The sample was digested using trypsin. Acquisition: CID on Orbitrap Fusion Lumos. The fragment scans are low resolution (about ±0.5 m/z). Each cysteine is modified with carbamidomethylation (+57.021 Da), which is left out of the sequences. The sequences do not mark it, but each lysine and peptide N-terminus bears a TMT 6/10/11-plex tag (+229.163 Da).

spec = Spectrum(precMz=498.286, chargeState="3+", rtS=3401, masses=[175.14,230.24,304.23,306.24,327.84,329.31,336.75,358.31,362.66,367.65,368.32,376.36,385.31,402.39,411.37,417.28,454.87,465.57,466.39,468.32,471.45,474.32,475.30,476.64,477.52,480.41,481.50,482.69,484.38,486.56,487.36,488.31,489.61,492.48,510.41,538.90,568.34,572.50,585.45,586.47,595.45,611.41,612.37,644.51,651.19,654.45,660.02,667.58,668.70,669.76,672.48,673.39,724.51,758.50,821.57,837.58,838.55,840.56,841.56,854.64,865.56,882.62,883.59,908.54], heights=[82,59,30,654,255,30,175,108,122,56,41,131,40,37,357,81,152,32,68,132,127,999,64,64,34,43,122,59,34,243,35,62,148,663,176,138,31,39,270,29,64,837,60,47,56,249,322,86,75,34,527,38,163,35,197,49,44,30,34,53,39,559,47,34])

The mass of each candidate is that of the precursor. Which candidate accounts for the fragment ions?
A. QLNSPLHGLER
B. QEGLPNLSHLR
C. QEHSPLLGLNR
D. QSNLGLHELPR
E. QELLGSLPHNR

Answer: A, QLNSPLHGLER.

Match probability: 0.99
Labelled peaks: 175.14 -> y1; 304.23 -> y2; 417.28 -> y3; 474.32 -> y4; 611.41 -> y5; 306.24 -> y5²⁺; 724.51 -> y6; 362.66 -> y6²⁺; 821.57 -> y7; 411.37 -> y7²⁺; 908.54 -> y8; 454.87 -> y8²⁺; 358.31 -> b1; 471.45 -> b2; 585.45 -> b3; 672.48 -> b4; 336.75 -> b4²⁺; 385.31 -> b5²⁺; 882.62 -> b6; 510.41 -> b7²⁺; 538.90 -> b8²⁺; 595.45 -> b9²⁺; 660.02 -> b10²⁺; 654.45 -> b4-H2O; 376.36 -> b5-H2O²⁺; 865.56 -> b6-NH3; 644.51 -> a4; 492.48 -> prec-H2O³⁺; 475.30 -> y4 13C; 612.37 -> y5 13C; 673.39 -> b4 13C; 883.59 -> b6 13C